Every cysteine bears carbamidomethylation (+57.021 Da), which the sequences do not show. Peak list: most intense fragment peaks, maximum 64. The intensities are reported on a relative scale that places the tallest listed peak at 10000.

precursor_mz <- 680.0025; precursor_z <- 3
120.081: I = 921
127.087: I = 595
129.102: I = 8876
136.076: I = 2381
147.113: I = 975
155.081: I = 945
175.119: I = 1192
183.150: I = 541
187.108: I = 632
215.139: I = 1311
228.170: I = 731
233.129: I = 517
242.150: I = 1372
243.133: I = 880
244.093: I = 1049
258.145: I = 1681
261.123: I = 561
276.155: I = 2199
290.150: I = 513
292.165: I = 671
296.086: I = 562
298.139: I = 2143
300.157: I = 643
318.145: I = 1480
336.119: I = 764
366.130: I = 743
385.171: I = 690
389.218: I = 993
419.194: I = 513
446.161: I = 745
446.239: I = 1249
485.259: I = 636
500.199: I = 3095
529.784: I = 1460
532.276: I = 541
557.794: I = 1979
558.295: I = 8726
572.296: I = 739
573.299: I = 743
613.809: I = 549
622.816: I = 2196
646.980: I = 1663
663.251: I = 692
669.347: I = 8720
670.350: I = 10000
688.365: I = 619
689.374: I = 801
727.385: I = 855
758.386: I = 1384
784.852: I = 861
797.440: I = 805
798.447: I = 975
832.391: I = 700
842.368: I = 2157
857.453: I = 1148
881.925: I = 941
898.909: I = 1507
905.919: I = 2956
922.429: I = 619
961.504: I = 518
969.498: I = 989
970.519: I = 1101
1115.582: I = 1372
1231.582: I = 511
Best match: VKGDYMLDFPDRPLDEK
Confidence in the match: 0.90
Formula: C91H140N22O29S | Theoretical neutral mass: 2036.9877 Da | Error: -1.0 ppm | Matched intensity: 25% | Neutral mass: 2036.986 Da | Stretches of unproven order: G3-D8, P10-D15
Assigned peaks: 120.08 = imm F; 129.10 = y1-H2O; 136.08 = imm Y; 147.11 = y1; 228.17 = b2; 258.15 = y2-H2O; 276.16 = y2; 646.98 = y16³⁺; 881.93 = b15²⁺; 905.92 = y15²⁺; 922.43 = b8; 969.50 = y8

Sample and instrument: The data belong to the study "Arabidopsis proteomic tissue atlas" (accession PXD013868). organism=Arabidopsis thaliana. Recorded for this sample: strain: Columbia-0; genotype: wild type. For digestion, trypsin was used. Peptides were fragmented with HCD and the spectra were recorded on Q Exactive HF.